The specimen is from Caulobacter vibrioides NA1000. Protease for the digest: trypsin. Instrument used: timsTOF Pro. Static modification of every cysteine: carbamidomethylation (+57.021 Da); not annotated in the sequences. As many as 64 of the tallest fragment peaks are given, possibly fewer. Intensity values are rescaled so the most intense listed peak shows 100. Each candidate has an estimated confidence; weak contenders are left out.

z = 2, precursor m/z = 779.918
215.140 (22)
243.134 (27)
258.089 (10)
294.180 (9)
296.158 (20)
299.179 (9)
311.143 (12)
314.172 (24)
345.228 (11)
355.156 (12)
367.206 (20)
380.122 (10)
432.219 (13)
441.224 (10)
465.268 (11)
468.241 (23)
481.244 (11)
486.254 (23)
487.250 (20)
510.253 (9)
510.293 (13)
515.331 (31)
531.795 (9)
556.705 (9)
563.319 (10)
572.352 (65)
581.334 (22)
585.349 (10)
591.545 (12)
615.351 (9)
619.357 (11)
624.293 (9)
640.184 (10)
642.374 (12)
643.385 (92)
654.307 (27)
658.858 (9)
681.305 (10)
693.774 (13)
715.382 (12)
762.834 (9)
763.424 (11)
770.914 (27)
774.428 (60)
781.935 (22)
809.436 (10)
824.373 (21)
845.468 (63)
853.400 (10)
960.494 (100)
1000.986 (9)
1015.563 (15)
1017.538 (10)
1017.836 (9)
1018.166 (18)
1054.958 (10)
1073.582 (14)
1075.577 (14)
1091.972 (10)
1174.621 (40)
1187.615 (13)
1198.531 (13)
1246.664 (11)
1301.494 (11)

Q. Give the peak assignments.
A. y3+ = 345.23 | y5+ = 515.33 | y6+ = 572.35 | y7+ = 643.39 | y8+ = 774.43 | y9+ = 845.47 | y10+ = 960.49 | y11+ = 1073.58 | y12+ = 1174.62 | y14++ = 658.86 | b2+ = 243.13 | b3+ = 314.17 | b5+ = 486.25 | b3-H2O+ = 296.16 | b5-H2O+ = 468.24 | b6-H2O+ = 581.33 | a2+ = 215.14 | precursor-H2O++ = 770.91

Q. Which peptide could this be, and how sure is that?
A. ELAATLDAMAGGIVAR
Match probability: 99%